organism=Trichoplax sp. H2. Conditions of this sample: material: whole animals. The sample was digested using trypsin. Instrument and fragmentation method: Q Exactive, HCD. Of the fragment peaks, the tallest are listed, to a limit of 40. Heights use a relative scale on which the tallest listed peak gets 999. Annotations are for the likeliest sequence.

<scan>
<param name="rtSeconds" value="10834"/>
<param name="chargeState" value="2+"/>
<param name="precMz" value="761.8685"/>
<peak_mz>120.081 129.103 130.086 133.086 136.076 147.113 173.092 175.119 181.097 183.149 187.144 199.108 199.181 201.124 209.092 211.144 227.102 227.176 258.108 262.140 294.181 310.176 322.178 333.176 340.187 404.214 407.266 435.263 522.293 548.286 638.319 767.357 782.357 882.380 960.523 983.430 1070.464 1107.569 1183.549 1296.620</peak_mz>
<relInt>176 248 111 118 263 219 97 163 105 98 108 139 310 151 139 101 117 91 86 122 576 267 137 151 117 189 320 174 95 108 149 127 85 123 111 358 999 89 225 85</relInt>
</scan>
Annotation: y1 = 147.113, y2 = 262.140, y3 = 333.176, y4 = 404.214, y6 = 638.319, y7 = 767.357, y8 = 882.380, y9 = 983.430, y10 = 1070.464, y11 = 1183.549, y12 = 1296.620, b2 = 227.102, b3 = 340.187, y1-18 = 129.103, y1-17 = 130.086, b2-18 = 209.092, b3-18 = 322.178, b4-18 = 435.263, b5-18 = 522.293, a2 = 199.108, internal PL-28 = 183.149, internal LL-28 = 199.181, internal LS = 201.124, internal PL = 211.144, internal LL = 227.176, internal AAD = 258.108, Imm-F = 120.081
Candidate sequences:
1. EPLLSTDESFAADK - 0.99
Intensity explained: 68% | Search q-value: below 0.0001 | Order not shown by the fragments: E1-P2, S9-F10